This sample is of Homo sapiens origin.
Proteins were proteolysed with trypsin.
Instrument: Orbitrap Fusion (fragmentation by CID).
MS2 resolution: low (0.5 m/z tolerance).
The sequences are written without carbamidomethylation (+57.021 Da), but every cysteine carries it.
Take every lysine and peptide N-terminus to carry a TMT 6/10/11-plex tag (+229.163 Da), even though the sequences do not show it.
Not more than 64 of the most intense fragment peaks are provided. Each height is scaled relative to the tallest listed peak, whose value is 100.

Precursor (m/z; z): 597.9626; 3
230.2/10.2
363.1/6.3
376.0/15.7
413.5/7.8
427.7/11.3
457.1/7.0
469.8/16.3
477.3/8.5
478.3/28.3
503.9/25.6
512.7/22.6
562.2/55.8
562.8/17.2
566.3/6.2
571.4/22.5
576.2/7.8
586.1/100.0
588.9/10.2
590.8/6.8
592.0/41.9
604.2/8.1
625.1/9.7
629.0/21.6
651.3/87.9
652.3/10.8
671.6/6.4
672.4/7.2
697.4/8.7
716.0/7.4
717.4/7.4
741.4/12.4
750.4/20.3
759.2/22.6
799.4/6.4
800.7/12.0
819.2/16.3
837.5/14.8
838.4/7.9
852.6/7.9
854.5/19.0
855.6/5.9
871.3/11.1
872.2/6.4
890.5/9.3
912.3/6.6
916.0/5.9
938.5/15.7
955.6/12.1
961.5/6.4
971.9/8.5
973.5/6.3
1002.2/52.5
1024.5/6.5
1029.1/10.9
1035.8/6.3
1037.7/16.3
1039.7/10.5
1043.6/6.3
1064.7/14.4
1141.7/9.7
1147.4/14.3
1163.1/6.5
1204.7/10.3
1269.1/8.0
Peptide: FCFGITSVCQSTR (prob. 0.99)
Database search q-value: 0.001
Protein match: Basement membrane-specific heparan sulfate proteoglycan core protein (HSPG2, P98160)
Position in protein: 522-534
Protein's organism: Homo sapiens
Residues the ladder does not order: F1-G4, C9-S11, T12-R13
Ions assigned:
376.0 y6(2+)
478.3 b6(2+)
562.2 b8-H2O(2+)
571.4 b8(2+)
592.0 prec-H2O(3+)
651.3 y5
652.3 y5 isotope
741.4 b4
750.4 y6
759.2 b11(2+)
837.5 y7
838.4 y7 isotope
854.5 b5
855.6 b5 isotope
938.5 y8
955.6 b6
1024.5 b7-H2O
1141.7 b8